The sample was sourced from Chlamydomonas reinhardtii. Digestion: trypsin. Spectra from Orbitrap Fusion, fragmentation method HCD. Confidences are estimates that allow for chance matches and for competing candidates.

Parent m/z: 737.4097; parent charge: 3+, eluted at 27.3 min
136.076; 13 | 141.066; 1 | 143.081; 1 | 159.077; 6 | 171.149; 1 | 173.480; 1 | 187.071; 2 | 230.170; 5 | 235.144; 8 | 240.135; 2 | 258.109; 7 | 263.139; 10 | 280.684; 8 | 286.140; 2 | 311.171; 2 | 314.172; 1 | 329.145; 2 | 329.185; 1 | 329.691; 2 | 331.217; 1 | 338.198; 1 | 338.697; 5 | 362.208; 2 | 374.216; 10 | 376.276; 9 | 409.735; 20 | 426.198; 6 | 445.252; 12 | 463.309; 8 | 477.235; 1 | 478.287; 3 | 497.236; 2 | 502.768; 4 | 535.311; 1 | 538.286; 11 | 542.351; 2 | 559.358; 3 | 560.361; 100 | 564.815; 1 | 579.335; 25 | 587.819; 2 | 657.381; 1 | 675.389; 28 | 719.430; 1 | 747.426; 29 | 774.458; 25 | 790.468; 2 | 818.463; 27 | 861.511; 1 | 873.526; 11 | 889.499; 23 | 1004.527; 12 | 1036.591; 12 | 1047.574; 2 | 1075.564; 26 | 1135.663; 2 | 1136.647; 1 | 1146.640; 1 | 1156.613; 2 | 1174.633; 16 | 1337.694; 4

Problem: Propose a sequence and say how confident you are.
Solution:
- (+229.16)-TFTPAAAN(+0.98)AVYVVDPSK(+229.16) [confident, 99%]

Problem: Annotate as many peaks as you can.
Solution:
136.076,imm(Y)
143.081,internal-AA
159.077,internal-AN(+0.98)-CO
187.071,internal-AN(+0.98)
230.170,cleaved tag
235.144,internal-VY-CO
240.135,internal-PAA
258.109,internal-AAN(+0.98)
263.139,internal-VY
280.684,y3++
286.140,internal-N(+0.98)AV
311.171,internal-PAAA
314.172,internal-VVD
329.145,internal-AAAN(+0.98)
331.217,b1
338.198,y4++
362.208,internal-VYV
376.276,y1
426.198,internal-PAAAN(+0.98)
463.309,y2
477.235,internal-YVVD
478.287,b2
497.236,internal-PAAAN(+0.98)A
542.351,y3-H2O
560.361,y3
579.335,b3
657.381,y4-H2O
675.389,y4
719.430,a5
747.426,b5
774.458,y5
790.468,a6
818.463,b6
873.526,y6
889.499,b7
1004.527,b8
1036.591,y7
1047.574,a9
1075.564,b9
1135.663,y8
1146.640,a10
1156.613,b10-H2O
1174.633,b10
1337.694,b11

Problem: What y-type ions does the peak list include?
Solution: y1, y2, y3, y4, y5, y6, y7 and y8.

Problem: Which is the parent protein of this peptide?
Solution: Mastigoneme-like protein (Q8LRM7), residues 252 to 268 (shared; other genes: 1).

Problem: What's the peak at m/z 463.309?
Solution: Ion: y2. m/z: 463.309. Corresponds to the last 2 residues (SK), charge 1+.

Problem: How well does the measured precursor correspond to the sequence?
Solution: +1.6 ppm, based on a calculated m/z of 737.4085.